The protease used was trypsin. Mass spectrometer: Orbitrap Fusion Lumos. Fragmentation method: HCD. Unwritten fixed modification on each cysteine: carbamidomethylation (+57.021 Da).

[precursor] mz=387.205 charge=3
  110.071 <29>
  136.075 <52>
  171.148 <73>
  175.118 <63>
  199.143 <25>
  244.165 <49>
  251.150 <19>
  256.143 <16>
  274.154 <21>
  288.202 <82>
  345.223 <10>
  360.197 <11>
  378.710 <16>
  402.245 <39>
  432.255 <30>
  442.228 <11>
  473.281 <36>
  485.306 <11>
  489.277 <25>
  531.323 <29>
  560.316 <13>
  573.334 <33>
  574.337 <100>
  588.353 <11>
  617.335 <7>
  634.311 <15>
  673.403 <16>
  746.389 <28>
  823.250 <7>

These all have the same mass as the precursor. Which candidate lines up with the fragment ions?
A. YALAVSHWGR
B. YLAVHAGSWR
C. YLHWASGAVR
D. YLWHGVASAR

C; YLHWASGAVR.

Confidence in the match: very high, 99%
Peak labels: 175.12 -> y1, 136.08 -> Y immonium, 402.25 -> y4, 110.07 -> H immonium, 746.39 -> y7, 489.28 -> y5, 560.32 -> y6, 442.23 -> y8++, 345.22 -> y3